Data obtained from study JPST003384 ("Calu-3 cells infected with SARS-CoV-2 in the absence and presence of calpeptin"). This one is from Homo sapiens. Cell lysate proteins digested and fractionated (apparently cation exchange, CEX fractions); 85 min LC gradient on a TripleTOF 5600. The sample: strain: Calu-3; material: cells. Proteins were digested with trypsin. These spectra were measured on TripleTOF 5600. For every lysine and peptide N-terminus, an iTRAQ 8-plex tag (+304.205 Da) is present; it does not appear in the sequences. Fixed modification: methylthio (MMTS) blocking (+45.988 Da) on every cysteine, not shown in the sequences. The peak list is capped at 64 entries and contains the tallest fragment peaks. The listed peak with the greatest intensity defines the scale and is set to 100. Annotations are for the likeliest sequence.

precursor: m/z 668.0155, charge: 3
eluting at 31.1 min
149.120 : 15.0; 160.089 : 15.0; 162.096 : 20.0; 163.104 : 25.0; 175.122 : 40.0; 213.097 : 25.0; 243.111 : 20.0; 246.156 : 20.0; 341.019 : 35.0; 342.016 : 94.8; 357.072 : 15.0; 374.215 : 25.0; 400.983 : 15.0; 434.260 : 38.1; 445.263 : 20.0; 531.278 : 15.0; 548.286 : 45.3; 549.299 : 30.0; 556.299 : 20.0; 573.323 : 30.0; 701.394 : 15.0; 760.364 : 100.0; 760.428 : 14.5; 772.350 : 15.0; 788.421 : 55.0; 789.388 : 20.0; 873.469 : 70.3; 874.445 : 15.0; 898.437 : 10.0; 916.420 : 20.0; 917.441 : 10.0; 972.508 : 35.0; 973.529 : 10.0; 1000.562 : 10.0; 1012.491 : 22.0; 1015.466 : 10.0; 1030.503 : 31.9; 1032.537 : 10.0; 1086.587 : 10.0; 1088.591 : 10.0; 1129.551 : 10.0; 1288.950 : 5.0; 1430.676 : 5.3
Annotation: 175.122 [y1], 246.156 [y2], 374.215 [y3], 1030.503 [y9], 1129.551 [y10], 434.260 [b1], 760.364 [b4], 873.469 [b5], 1086.587 [b7], 898.437 [y8-H2O], 1012.491 [y9-H2O], 531.278 [b2-NH3]
Peptide: ENPDIVNQSQQAQAR (prob. 99%)
Bond coverage: 8 of 14 | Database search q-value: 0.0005 | From protein: E3 ubiquitin-protein ligase ARIH2 (ARIH2, O95376) | Location: 345-359 | Taxon: Homo sapiens